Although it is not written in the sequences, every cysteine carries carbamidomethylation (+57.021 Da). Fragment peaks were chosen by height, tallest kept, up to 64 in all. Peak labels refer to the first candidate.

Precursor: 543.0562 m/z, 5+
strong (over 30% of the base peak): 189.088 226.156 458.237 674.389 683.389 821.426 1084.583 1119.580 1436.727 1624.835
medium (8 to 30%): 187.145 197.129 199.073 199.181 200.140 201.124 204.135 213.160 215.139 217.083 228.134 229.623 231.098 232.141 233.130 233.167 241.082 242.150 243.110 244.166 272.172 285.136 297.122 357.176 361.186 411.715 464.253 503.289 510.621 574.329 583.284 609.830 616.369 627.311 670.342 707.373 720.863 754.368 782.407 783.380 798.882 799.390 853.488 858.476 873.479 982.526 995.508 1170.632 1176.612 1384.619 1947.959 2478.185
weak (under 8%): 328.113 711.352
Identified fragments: y4 (458.24), y6 (683.39), y13 (1436.73), a2 (189.09), int PK (226.16), y10 (1119.58), y11 (1176.61), b2-H2O (199.07), y4++ (229.62), b2 (217.08), y17 (1947.96), y2 (232.14), y14++ 13C (799.39), y12++ (670.34), int TL-CO (187.15), y22-NH3 (2478.19), int TL (215.14), y8 (853.49), int TE (231.10), int VP (197.13), y14++ (798.88), y9 (982.53), y3 (361.19), int FH (285.14), b3-H2O (328.11)
Plausible peptides:
  DTEEAAFHTLCPYGHEAVPKPEGR	99%
Modifications: only the fixed ones | Formula: C118H175N33O39S | Calculated monoisotopic mass: 2710.2446 Da | Mass error: +0.0 ppm | Matched intensity: 51% | Backbone bonds with an ion: 13 of 23 | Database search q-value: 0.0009 | Measured neutral mass: 2710.245 Da | Order taken from the database: D1-T2, E3-F7, H8-L10, A17-V18, P19-K20, G23-R24

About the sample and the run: The sample analysed here came from Danio rerio. Recorded for this sample: material: regenerating mandible tissue. Digestion enzyme: trypsin. The peptides were measured on Q Exactive HF. Peaks come from MaxQuant's processed lists, in which most multiply charged fragments are given as 1+.